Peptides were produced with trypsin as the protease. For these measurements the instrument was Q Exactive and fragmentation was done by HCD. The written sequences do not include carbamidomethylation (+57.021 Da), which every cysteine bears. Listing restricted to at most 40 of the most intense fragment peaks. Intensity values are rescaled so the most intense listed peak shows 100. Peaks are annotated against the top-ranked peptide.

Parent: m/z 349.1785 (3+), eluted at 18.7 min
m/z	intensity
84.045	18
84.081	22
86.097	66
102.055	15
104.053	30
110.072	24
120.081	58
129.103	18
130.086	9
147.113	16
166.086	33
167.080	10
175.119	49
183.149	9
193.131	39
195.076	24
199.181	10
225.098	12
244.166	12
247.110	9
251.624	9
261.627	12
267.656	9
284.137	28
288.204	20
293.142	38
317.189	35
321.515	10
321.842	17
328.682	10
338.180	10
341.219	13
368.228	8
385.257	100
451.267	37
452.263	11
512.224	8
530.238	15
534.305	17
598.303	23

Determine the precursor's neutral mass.
Evaluating 3 × (m/z − 1.00728) gives 1044.514 Da.

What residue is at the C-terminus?
Arginine (R)

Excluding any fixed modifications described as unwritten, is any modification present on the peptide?
Negative.

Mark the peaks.
m/z 175.12: y1
m/z 288.20: y2
m/z 385.26: y3
m/z 193.13: y3^2
m/z 530.24: b5
m/z 368.23: y3-NH3
m/z 328.68: y6-H2O^2
m/z 512.22: b5-H2O
m/z 225.10: internal-SH
m/z 86.10: Imm-L/I
m/z 104.05: Imm-M
m/z 110.07: Imm-H
m/z 120.08: Imm-F

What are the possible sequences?
FSHGTMPIR, fairly high